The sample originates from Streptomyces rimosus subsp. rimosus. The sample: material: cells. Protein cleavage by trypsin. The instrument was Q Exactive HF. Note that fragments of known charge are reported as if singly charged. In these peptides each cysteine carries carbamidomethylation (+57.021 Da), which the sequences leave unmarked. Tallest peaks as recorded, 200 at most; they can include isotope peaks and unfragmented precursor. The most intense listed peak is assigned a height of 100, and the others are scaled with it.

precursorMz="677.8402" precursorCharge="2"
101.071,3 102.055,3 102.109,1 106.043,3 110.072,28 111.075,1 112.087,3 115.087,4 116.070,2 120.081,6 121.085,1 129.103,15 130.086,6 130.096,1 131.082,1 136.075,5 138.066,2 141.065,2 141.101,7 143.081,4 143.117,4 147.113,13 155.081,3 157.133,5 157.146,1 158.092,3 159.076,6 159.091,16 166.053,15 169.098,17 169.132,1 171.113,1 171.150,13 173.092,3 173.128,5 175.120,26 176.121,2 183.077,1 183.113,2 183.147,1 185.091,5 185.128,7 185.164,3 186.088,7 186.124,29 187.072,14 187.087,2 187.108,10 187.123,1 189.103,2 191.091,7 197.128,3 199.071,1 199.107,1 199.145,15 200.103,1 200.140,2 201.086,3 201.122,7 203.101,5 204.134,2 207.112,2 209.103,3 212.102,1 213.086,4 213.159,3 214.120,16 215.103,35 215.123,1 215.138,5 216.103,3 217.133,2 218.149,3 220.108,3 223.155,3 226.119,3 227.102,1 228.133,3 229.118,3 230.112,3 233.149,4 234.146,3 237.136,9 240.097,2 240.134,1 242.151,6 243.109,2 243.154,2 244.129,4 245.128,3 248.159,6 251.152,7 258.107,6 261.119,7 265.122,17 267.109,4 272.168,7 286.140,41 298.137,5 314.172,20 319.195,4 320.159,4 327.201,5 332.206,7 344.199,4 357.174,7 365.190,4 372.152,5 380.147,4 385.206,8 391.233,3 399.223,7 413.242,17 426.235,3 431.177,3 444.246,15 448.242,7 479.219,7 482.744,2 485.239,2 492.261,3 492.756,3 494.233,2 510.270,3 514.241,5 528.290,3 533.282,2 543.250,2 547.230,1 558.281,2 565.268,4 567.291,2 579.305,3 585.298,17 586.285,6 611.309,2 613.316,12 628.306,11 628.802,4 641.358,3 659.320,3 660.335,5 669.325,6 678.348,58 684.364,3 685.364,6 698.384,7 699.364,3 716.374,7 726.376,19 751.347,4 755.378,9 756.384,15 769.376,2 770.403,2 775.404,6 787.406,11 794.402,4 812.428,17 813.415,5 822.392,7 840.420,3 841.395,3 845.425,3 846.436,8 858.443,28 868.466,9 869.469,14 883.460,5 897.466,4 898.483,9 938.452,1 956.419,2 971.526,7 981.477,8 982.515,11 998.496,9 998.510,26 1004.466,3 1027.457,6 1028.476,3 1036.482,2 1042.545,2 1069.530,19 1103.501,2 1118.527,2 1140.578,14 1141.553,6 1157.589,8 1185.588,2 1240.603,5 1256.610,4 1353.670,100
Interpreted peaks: 147.113 y1 | 248.159 y2 | 319.195 y3 | 448.242 y4 | 585.298 y5 | 698.384 y6 | 812.428 y7 | 998.510 y8 | 1069.530 y9 | 1140.578 y10 | 628.306 y11²⁺ | 215.103 b2 | 286.140 b3 | 357.174 b4 | 543.250 b5 | 1036.482 b9 | 129.103 y1-H2O | 130.086 y1-NH3 | 567.291 y5-H2O | 794.402 y7-H2O | 981.477 y8-NH3 | 187.108 a2 | 669.325 precursor-NH3²⁺ | 258.107 DAA internal | 494.233 NLHE internal | 102.055 immonium E | 110.072 immonium H | 159.091 immonium W | 111.075 immonium H iso1
Peptide: VDAAWNLHEATK, probability 99%
Modified residues: none; Mass error: -1.4 ppm; Share of listed intensity explained: 25%; Cleavages seen: 11 of 11; Source protein: Erythronolide synthase, modules 1 and 2 (eryA3, A0ABY3YTD1); Organism: Streptomyces rimosus; Measured neutral mass: 1353.666 Da; Order taken from the database: none